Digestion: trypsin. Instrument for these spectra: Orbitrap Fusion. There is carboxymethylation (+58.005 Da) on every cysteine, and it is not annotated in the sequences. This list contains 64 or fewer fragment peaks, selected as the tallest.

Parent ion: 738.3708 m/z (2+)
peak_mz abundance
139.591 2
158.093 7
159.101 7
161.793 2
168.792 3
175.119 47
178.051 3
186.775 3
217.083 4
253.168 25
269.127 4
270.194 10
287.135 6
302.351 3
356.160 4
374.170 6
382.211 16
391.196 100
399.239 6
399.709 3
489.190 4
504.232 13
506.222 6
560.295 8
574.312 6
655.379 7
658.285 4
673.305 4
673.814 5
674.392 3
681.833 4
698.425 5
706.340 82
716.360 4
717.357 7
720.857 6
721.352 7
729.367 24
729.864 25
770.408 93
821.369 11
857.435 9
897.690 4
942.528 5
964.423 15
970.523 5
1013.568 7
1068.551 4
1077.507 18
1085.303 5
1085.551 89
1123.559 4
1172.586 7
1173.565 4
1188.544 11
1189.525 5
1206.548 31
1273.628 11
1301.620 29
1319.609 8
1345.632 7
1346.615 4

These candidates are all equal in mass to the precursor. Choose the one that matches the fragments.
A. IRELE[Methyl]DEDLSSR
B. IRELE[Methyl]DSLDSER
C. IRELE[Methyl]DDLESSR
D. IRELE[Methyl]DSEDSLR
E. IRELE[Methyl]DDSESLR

Option: B; peptide: IRELE[Methyl]DSLDSER. Counting the matched b and y ions gives 12 for A, 18 for B, 12 for C, 14 for D and 13 for E.

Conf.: strong
Matched peaks: [(158.09, "y1-NH3"), (175.12, "y1"), (217.08, "int. SE"), (253.17, "b2-NH3"), (270.19, "b2"), (287.14, "y2-NH3"), (374.17, "y3-NH3"), (382.21, "b3-NH3"), (391.20, "y3"), (399.24, "b3"), (489.19, "y4-NH3"), (506.22, "y4"), (655.38, "b5"), (681.83, "y11++"), (706.34, "y6"), (729.37, "prec-H2O++"), (729.86, "prec-NH3++"), (770.41, "b6"), (821.37, "y7"), (857.44, "b7"), (942.53, "a8"), (964.42, "y8"), (970.52, "b8"), (1077.51, "y9"), (1085.55, "b9"), (1172.59, "b10"), (1188.54, "y10-H2O"), (1189.53, "y10-NH3"), (1206.55, "y10"), (1273.63, "a11"), (1301.62, "b11"), (1345.63, "y11-NH3")]